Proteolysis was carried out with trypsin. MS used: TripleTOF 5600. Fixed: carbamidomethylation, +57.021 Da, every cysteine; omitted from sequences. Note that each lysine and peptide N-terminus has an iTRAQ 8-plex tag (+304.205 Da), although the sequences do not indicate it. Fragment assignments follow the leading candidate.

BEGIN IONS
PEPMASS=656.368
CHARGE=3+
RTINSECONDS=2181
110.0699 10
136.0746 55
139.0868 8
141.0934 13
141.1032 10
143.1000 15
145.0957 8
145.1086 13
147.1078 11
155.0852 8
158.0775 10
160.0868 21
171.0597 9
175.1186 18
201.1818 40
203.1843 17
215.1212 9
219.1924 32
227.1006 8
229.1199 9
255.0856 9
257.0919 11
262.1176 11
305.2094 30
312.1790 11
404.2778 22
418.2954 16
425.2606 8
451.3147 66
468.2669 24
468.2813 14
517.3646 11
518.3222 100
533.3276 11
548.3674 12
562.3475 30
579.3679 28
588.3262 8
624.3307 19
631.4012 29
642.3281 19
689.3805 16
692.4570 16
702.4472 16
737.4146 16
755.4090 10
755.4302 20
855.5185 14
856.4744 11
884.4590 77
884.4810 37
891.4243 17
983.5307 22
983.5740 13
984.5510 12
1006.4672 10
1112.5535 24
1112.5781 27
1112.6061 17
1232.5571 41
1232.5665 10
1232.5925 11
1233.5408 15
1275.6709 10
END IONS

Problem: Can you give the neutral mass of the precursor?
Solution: Take the m/z, subtract 1.00728, multiply what remains by 3, and you get 1966.082 Da.

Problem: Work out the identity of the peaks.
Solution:
y1 +K 451.3147
y2 +Q 579.3679
y3 +L 692.4570
y4 +Y 855.5185
y5 +E 984.5510
b1 +Y 468.2813
b3 +SS 642.3281
b4 +L 755.4302
b5 +E 884.4590
b6 +V 983.5307
b7 +E 1112.5781
y2-NH3 562.3475
b3-H2O 624.3307
b4-H2O 737.4146
immonium Y 136.0746
cleaved tag 305.2094

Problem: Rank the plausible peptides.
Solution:
- YSSLEVEYLQK (prob. 0.99)